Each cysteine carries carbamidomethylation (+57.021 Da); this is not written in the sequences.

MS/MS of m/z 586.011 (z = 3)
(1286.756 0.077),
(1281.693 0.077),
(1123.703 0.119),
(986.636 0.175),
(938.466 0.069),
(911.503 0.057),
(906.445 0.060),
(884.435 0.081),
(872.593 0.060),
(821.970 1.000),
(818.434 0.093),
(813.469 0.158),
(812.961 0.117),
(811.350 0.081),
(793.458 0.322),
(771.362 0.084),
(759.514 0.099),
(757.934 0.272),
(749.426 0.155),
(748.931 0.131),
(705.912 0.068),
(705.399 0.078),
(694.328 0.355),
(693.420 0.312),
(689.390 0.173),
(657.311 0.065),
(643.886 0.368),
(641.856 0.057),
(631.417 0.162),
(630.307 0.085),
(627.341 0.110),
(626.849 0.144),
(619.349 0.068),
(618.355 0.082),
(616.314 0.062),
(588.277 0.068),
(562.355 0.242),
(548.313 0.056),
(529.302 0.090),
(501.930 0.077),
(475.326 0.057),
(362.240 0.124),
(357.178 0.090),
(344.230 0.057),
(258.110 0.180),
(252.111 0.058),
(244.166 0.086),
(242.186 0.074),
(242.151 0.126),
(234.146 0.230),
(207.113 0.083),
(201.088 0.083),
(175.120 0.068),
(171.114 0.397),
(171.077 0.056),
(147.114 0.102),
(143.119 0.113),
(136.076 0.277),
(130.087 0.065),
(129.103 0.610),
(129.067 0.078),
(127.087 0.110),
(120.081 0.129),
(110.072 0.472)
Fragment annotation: 147.114: y1 +K; 234.146: y2 +S; 362.240: y3 +K; 475.326: y4 +I; 631.417: y6 +GV; 759.514: y7 +K; 872.593: y8 +L; 986.636: y9 +N; 1123.703: y10 +H; 562.355: y10^2+; 1286.756: y11 +Y; 643.886: y11^2+; 693.420: y12^2+ +V; 757.934: y13^2+ +E; 793.458: y14^2+ +A; 821.970: y15^2+ +G; 548.313: y15^3+; 171.114: b2 +IG; 242.151: b3 +A; 884.435: b8; 1281.693: b12; 129.103: y1-H2O; 130.087: y1-NH3; 344.230: y3-H2O; 748.931: y13-H2O^2+; 749.426: y13-NH3^2+; 812.961: y15-H2O^2+; 813.469: y15-NH3^2+; 689.390: b13-NH3^2+; 143.119: a2; 129.067: internal GA; 201.088: internal AE; 242.186: internal LK; 252.111: internal HN; 258.110: internal GAE; 357.178: internal GAEV; 110.072: H immonium; 136.076: Y immonium
Plausible peptides: {"IGAEVYHNLKGVIKSK": "99%"}
Modified residues: none; Formula: C80H134N22O22; Bonds covered: 14 of 15; Protein match: Beta-enolase (ENO3, A0ABM5EJR9); Organism: Pogona vitticeps; Neutral mass: 1755.011 Da

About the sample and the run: Species in the dataset: Anolis carolinensis and Pogona vitticeps. Sample details: material: back skin. The enzyme used for digestion was trypsin. For these measurements the instrument was Orbitrap Exploris 480 and fragmentation was done by HCD.